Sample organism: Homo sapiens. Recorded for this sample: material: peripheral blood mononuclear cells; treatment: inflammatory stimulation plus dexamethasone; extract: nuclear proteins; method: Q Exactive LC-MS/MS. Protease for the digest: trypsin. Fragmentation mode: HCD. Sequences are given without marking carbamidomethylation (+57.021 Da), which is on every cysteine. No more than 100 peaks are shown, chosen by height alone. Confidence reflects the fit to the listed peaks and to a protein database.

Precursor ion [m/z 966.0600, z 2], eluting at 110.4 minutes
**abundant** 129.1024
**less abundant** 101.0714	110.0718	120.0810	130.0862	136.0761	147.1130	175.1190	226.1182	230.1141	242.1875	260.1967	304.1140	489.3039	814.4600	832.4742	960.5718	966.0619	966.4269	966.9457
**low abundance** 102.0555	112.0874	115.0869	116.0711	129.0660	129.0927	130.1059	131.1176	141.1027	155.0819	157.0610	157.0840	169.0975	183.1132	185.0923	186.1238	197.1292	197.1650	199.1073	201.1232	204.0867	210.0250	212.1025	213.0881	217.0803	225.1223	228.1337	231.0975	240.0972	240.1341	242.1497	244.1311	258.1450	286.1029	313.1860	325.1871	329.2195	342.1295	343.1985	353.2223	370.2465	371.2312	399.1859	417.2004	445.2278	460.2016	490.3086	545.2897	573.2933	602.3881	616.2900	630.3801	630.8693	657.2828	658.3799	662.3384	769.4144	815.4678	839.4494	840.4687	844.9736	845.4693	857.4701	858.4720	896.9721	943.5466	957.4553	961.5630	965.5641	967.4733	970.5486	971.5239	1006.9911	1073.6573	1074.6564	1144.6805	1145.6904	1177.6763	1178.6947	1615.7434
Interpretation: LKSSELQAIKTELTQIK via the M+1 peak
Reliability: very likely, 90%
Other contenders: none close
Molecular formula: C85H152N22O28
Theoretical neutral mass: 1929.1146 Da
Share of listed intensity explained: 55%
Bond coverage: 12 of 16
Protein match: RNA-binding protein Raly (RALY, Q9UKM9)
Location: 182-198
Protein's organism: Homo sapiens
Ion assignments: 147.1130 -> y1; 260.1967 -> y2; 489.3039 -> y4; 602.3881 -> y5; 832.4742 -> y7; 960.5718 -> y8; 1073.6573 -> y9; 1144.6805 -> y10; 844.9736 -> y15^2; 242.1875 -> b2; 329.2195 -> b3; 545.2897 -> b5; 658.3799 -> b6; 857.4701 -> b8; 970.5486 -> b9; 129.1024 -> y1-H2O; 130.0862 -> y1-NH3; 370.2465 -> y3-H2O; 371.2312 -> y3-NH3; 814.4600 -> y7-H2O; 943.5466 -> y8-NH3; 769.4144 -> b7-NH3; 839.4494 -> b8-H2O; 630.3801 -> a6; 965.5641 -> parent^2; 286.1029 -> internal SSE-H2O; 304.1140 -> internal SSE; 313.1860 -> internal LQA; 325.1871 -> internal LTQ-H2O; 343.1985 -> internal LTQ; 417.2004 -> internal SSEL; 445.2278 -> internal TELT; 101.0714 -> imm. Q; 102.0555 -> imm. E; 130.1059 -> y1-H2O 13C; 490.3086 -> y4 13C; 815.4678 -> y7-H2O 13C; 845.4693 -> y15^2 13C; 858.4720 -> b8 13C; 966.0619 -> parent^2 13C; 1074.6564 -> y9 13C; 1145.6904 -> y10 13C